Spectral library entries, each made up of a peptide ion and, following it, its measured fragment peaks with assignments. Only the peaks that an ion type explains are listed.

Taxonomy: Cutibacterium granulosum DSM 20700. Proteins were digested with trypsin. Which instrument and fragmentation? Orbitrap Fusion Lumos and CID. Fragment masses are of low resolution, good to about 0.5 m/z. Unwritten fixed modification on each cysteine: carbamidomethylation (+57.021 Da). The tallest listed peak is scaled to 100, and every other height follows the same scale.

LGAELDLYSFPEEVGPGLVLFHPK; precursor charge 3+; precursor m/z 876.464
(371.3 33%) <b4>
(381.2 17%) <y3>
(484.4 24%) <b5>
(581.4 18%) <b6-H2O>
(599.4 55%) <b6>
(641.3 30%) <y5>
(712.4 63%) <b7>
(713.3 21%) <b7 iso1>
(740.5 61%) <y6>
(760.1 100%) <y14^2+>
(833.5 17%) <y15^2+>
(910.6 22%) <y8>
(958.7 91%) <y17^2+>
(962.6 28%) <b9>
(1007.8 43%) <y9>
(1008.7 27%) <y9 iso1>
(1015.0 45%) <y18^2+>
(1064.8 95%) <y10>
(1065.7 41%) <y10 iso1>
(1072.6 47%) <y19^2+>
(1091.6 31%) <b10-H2O>
(1109.6 27%) <b10>
(1129.3 78%) <y20^2+>
ID confidence: 99%